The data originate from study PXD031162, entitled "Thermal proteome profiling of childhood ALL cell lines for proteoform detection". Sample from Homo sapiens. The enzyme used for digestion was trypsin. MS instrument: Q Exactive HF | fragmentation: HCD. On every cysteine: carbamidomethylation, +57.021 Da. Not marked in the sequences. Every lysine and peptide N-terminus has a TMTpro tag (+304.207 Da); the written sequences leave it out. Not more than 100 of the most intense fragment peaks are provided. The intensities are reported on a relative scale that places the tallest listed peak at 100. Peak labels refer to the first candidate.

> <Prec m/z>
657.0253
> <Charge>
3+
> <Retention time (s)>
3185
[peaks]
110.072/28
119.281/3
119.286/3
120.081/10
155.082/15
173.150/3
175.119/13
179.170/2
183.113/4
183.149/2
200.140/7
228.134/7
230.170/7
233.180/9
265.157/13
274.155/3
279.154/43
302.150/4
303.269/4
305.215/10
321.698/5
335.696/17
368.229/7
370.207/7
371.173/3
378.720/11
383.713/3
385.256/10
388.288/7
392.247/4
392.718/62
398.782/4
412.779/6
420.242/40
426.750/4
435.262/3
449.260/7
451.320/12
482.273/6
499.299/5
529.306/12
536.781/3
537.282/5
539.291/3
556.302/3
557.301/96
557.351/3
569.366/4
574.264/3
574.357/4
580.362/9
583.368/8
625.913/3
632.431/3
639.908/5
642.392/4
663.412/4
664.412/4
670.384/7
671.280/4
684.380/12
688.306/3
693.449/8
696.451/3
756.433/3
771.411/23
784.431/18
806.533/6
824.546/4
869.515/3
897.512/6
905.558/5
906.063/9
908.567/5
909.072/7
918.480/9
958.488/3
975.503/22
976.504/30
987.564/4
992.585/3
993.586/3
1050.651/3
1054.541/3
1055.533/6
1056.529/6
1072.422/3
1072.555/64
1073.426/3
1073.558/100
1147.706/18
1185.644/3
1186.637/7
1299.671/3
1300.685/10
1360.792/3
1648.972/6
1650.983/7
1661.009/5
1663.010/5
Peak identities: 110.072 [immonium H]; 120.081 [immonium F]; 155.082 [int(PG)]; 175.119 [y1]; 200.140 [int(IN-CO)]; 228.134 [int(IN)]; 279.154 [b2++]; 302.150 [int(PGF)]; 305.215 [intact tag]; 335.696 [b3++]; 368.229 [y3-NH3]; 383.713 [b4-H2O++]; 385.256 [y3]; 392.247 [a1]; 392.718 [b4++]; 420.242 [b1]; 449.260 [b5++]; 482.273 [y4-NH3]; 499.299 [y4]; 529.306 [a2]; 536.781 [y10++]; 539.291 [b2-H2O]; 557.301 [b2]; 574.264 [int(PGFSGQ)]; 642.392 [a3]; 670.384 [b3]; 684.380 [y6]; 756.433 [a4]; 771.411 [y7]; 784.431 [b4]; 869.515 [a5]; 897.512 [b5]; 918.480 [y8]; 975.503 [y9]; 1054.541 [y10-H2O]; 1055.533 [y10-NH3]; 1056.529 [y10-NH3 isotope]; 1072.555 [y10]; 1185.644 [y11]; 1299.671 [y12]
Proposed sequence: DHINLPGFSGQNPLR (99%)
Mods: only the fixed ones
Precursor mass error: +2.0 ppm
Matched intensity: 58%
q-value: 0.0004
Taxon: Homo sapiens
Measured neutral mass: 1968.054 Da